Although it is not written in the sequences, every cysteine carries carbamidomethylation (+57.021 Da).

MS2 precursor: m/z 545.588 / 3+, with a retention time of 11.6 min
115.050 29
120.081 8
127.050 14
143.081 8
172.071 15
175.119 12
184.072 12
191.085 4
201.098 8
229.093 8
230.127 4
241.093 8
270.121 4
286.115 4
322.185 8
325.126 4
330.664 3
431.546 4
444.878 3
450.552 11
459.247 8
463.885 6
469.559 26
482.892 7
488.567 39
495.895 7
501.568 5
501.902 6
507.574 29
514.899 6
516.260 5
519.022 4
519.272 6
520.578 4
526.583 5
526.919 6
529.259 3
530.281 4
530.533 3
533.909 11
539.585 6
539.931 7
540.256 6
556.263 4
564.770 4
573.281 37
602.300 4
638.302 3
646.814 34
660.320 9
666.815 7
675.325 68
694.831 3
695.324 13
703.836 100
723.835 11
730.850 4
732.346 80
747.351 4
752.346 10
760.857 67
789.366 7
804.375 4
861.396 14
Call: GGGGGGFNR(+14.02)GGSSNHFR
Confidence in the match: near certain
PTMs: methylation on R9
Calculated monoisotopic mass: 1633.7458 Da
Share of listed intensity explained: 74%
Backbone bonds with an ion: 14 of 16
Protein: H/ACA ribonucleoprotein complex subunit 1 (GAR1, Q9NY12)
Location: 14-30
Species: Homo sapiens
Marked peaks: 175.119 y1 +R | 322.185 y2 +F | 459.247 y3 +H | 230.127 y3++ | 660.320 y5 +SN | 330.664 y5++ | 747.351 y6 +S | 804.375 y7 +G | 861.396 y8 +G | 516.260 y9++ +R(+14.02) | 646.814 y11++ +FN | 675.325 y12++ +G | 703.836 y13++ +G | 732.346 y14++ +G | 488.567 y14+++ | 760.857 y15++ +G | 507.574 y15+++ | 789.366 y16++ +G | 526.583 y16+++ | 115.050 b2 +GG | 172.071 b3 +G | 229.093 b4 +G | 286.115 b5 +G | 556.263 y4-NH3 | 564.770 y10-NH3++ | 638.302 y11-NH3++ | 666.815 y12-NH3++ | 694.831 y13-H2O++ | 695.324 y13-NH3++ | 723.835 y14-NH3++ | 752.346 y15-NH3++ | 325.126 b6-H2O | 201.098 a4 | 539.585 precursor-H2O+++ | 120.081 immonium F | 526.919 y16+++ isotope

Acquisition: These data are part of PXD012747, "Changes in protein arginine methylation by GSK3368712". The sample under study is from Homo sapiens. The peptides come from proteins digested with trypsin. Acquired with HCD fragmentation.